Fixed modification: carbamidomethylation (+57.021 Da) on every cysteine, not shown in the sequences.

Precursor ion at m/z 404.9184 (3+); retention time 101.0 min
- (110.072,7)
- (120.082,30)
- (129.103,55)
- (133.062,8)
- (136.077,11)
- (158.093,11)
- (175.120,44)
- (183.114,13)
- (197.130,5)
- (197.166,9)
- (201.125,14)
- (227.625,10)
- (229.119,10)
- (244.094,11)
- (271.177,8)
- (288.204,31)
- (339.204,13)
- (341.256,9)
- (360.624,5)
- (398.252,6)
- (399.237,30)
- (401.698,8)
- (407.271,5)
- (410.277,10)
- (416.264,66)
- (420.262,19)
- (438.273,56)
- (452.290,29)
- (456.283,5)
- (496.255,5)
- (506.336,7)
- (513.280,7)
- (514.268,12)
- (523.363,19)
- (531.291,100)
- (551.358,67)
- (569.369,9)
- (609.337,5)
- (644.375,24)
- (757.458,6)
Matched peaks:
y1	175.120
y2	288.204
y3	416.264
y4	531.291
y5	644.375
y6	757.458
b2	229.119
b4	456.283
b5	569.369
y1-NH3	158.093
y2-NH3	271.177
y3-H2O	398.252
y4-H2O	513.280
y4-NH3	514.268
b3-H2O	339.204
b4-H2O	438.273
b5-H2O	551.358
a2	201.125
int. DQ	244.094
int. KVL	341.256
Plausible peptides:
1. EVKVLLDQLR [99%]
Formula: C54H97N15O16 | Calculated monoisotopic mass: 1211.7238 Da | Backbone bonds with an ion: 7 of 9 | Observed mass: 1211.733 Da | Stretches of unproven order: E1-V2, K3-V4

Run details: Taxonomy: Homo sapiens. Sample conditions: method: Q Exactive, LC-MS/MS. Protease: trypsin. These are HCD spectra.